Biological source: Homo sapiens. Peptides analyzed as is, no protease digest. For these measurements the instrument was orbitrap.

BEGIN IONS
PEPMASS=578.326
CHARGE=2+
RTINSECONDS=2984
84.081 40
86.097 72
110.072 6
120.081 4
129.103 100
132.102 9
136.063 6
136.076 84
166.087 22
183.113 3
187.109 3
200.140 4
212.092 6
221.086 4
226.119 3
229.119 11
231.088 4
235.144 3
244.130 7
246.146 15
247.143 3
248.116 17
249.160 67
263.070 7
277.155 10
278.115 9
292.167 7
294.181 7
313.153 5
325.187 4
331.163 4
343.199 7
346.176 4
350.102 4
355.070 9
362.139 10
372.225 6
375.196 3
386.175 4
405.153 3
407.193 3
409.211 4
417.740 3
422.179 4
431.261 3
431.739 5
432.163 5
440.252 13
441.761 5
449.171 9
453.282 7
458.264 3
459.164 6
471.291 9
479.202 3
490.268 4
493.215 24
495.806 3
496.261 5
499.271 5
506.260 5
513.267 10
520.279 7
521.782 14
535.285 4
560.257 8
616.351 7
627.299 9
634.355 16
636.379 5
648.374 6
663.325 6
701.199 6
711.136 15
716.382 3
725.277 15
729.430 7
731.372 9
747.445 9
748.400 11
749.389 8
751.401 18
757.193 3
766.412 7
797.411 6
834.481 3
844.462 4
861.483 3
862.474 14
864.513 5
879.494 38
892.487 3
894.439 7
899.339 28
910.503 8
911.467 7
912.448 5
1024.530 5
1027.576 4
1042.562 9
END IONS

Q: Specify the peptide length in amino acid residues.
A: Residues: 9.

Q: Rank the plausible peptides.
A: LYKDKVYNI
Certainty: near certain

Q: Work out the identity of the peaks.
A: 84.08 is imm(K-NH3); 86.10 is imm(L/I); 132.10 is y_1; 136.08 is imm(Y); 229.12 is y_2-NH3; 244.13 is int. KD; 246.15 is y_2; 249.16 is a_2; 277.16 is b_2; 278.12 is int. YN; 292.17 is int. YK; 343.20 is int. DKV; 372.23 is int. KDK; 407.19 is int. YKD; 409.21 is y_3; 431.74 is y_7-NH3 2+; 440.25 is y_7 2+; 471.29 is int. KDKV; 490.27 is y_4-H2O; 506.26 is int. DKVY; 513.27 is y_8-NH3 2+; 520.28 is b_4; 521.78 is y_8 2+; 535.29 is int. YKDK; 636.38 is y_5; 648.37 is b_5; 729.43 is b_6-H2O; 747.45 is b_6; 751.40 is y_6; 861.48 is y_7-H2O; 862.47 is y_7-NH3; 879.49 is y_7; 892.49 is b_7-H2O; 910.50 is b_7; 1042.56 is y_8

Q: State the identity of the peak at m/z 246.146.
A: What appears at m/z 246.146 is y_2, namely the last 2 residues (NI), charge 1+.

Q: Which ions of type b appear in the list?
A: b2, b4, b5, b6 and b7.

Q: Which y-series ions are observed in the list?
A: y1, y2, y3, y5, y6, y7 and y8.